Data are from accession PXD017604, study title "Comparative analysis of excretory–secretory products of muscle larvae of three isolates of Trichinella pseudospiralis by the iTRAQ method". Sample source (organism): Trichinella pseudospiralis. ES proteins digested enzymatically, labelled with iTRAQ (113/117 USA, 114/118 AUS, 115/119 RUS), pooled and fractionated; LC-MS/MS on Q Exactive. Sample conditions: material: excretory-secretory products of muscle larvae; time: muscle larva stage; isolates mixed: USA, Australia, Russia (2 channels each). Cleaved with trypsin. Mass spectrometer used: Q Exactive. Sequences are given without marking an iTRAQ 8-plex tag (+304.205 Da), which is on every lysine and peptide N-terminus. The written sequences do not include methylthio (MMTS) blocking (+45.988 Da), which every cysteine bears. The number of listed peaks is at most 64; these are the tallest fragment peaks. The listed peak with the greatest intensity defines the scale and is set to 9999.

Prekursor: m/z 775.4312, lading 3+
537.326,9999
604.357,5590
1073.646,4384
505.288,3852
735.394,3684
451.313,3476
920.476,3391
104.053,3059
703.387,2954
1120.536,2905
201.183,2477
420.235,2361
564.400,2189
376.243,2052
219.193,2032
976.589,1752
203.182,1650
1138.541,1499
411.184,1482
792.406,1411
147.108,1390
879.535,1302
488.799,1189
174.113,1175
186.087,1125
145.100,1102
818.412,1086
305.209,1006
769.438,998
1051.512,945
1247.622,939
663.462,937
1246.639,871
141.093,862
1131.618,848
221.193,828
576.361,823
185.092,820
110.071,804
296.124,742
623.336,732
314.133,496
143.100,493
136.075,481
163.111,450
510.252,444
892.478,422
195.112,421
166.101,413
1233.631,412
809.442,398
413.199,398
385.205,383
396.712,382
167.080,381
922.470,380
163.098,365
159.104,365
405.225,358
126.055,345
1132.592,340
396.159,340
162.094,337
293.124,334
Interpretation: AEVMGQMSIPPSEVLK
Probability: 0.99
Not ruled out: none close
Formula: C88[13C]14H174N24[15N]2O30S2 | Theoretical neutral mass: 2323.2741 Da | Error: -1.0 ppm | Share of listed intensity explained: 69% | Cleavages seen: 14 of 15 | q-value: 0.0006 | Precursor neutral mass: 2323.272 Da | Order not fixed by the main ion series: S12-E13
Annotation: Imm-M 104.053; internal-PS-18 167.080; internal-PS 185.092; internal-GQ 186.087; internal-PP 195.112; internal-PSE-18 296.124; tag ion 305.209; internal-PSE 314.133; b1 376.243; internal-PPSE 411.184; internal-PSEV 413.199; y1 451.313; y6^2 488.799; b2 505.288; internal-PPSEV 510.252; y7^2 537.326; y2 564.400; a3 576.361; b3 604.357; internal-PPSEVL 623.336; y3 663.462; b4 735.394; b5 792.406; y5 879.535; a6 892.478; b6 920.476; y6 976.589; b7 1051.512; y7 1073.646; b8-18 1120.536; b8 1138.541; b9-18 1233.631